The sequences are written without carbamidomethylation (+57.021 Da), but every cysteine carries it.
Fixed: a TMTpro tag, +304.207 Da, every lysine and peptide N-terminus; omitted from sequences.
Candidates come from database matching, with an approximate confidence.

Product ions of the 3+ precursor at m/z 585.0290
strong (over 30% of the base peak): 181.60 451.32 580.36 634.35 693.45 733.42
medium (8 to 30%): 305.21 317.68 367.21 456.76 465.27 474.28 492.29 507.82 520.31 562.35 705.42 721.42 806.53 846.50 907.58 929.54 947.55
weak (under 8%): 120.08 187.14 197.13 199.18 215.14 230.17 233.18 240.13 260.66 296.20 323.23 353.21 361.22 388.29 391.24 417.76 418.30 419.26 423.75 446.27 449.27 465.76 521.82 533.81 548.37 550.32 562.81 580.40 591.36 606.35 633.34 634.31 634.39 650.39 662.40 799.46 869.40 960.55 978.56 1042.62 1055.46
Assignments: 451.32 = y1 +K, 580.36 = y2 +E, 693.45 = y3 +I, 806.53 = y4 +L, 907.58 = y5 +T, 449.27 = b2 +SG, 520.31 = b3 +A, 634.35 = b4 +N, 733.42 = b5 +V, 846.50 = b6 +L, 947.55 = b7 +T, 562.35 = y2-H2O, 929.54 = b7-H2O, 1042.62 = b8-H2O, 606.35 = a4, 705.42 = a5, 187.14 = internal LT-CO, 197.13 = internal LT-H2O, 215.14 = internal LT, 305.21 = tag ion
Call: SGANVLTLIEK
Probability correct: 0.99
Theoretical neutral mass: 1752.0642 Da
Mass error: +0.5 ppm
Explained intensity: 64%
Neutral mass: 1752.065 Da
Order not shown by the fragments: S1-G2

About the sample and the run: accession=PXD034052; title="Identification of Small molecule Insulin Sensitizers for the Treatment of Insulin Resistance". The sample was taken from Mus musculus. Sample details: multiplex: pooled TMTpro-16plex channels of mixed experimental conditions. The protease here was trypsin. Fragmentation was carried out by HCD, with Orbitrap Eclipse as the instrument.